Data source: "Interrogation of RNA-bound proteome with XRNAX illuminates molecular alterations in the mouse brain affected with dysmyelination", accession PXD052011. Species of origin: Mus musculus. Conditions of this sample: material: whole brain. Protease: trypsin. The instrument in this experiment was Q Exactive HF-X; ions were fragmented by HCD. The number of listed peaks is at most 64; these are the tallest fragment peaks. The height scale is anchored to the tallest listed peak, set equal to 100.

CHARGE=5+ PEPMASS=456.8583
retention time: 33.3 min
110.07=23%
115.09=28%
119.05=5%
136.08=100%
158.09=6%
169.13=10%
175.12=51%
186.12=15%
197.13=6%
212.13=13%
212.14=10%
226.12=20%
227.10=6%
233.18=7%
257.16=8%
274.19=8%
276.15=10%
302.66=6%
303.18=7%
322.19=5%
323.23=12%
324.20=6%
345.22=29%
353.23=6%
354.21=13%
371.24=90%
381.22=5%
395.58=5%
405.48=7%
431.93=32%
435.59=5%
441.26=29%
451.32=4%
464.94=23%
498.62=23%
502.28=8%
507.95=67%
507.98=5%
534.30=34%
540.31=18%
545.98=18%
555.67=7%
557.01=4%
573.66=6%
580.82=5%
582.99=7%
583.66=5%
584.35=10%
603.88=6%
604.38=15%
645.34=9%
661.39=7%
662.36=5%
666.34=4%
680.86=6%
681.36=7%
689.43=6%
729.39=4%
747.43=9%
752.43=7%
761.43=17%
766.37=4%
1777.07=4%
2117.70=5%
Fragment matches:
- 175.12: y1 +R
- 274.19: y2 +V
- 371.24: y3 +P
- 186.12: y3²⁺
- 534.30: y4 +Y
- 662.36: y5 +Q
- 689.43: b3 +[TMTpro]-RLD
- 345.22: b3²⁺
- 395.58: b7³⁺
- 661.39: b8²⁺ +H
- 441.26: b8³⁺
- 464.94: b9³⁺ +A
- 761.43: b10²⁺ +E
- 507.95: b10³⁺
- 540.31: b11³⁺ +P
- 582.99: b12³⁺ +Q
- 158.09: y1-NH3
- 257.16: y2-NH3
- 353.23: y3-H2O
- 354.21: y3-NH3
- 645.34: y5-NH3
- 584.35: b7-NH3²⁺
- 169.13: internal-PV-CO
- 197.13: internal-PV
- 226.12: internal-PQ
- 227.10: internal-EP
- 322.19: internal-IHA
- 110.07: imm(H)
- 136.08: imm(Y)
Proposed peptide: [TMTpro]-RLDERPIHAEPQYPVR
Estimated probability: 99%
Mods: a TMTpro tag on the N-terminus
Chemical formula: C95[13C]7H163N29[15N]2O28
Monoisotopic mass: 2279.2459 Da
Mass error: +4.0 ppm
Intensity explained: 67%
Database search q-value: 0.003
Source protein: Cadherin-2 (Cdh2, P15116)
Precursor neutral mass: 2279.255 Da
Residues the ladder does not order: R1-D3, E4-I7